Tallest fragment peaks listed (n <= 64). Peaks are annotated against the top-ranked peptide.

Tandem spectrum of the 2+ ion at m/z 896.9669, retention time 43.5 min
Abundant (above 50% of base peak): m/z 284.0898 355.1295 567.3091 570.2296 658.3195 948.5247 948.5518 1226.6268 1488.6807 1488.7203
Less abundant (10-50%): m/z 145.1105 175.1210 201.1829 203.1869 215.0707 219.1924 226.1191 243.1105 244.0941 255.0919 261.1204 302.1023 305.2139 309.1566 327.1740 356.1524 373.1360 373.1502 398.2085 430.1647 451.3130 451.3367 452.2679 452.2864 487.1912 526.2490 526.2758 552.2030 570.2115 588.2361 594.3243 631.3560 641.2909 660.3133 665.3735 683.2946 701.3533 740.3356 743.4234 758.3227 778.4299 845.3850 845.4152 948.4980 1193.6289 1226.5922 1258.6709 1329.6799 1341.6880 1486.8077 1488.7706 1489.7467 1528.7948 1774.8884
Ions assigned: {"175.1210": "y1", "631.3560": "y6", "778.4299": "y7", "948.5247": "y9", "1226.6268": "y11", "452.2864": "b1", "567.3091": "b2", "845.3850": "b4", "305.2139": "cleaved tag"}
Likeliest peptide: (+304.21)-FDYDGIFGTALNR
How sure: 99%
Alternatives: none found
Mods: an iTRAQ 8-plex tag on the N-terminus
Elemental formula: C75[13C]7H121N20[15N]O24
Monoisotopic mass: 1791.9099 Da
Bond coverage: 6 of 12
Residues the ladder does not order: Y3-D4, G5-I6, G8-N12

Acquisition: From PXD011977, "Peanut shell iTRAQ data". Sample: Arachis hypogaea. Sample conditions: run type: fraction series; material: shell; extract: high-pH reversed-phase peptide fraction; itraq channels: mixed treatment conditions. Protease for the digest: trypsin. Data were collected on TripleTOF 5600.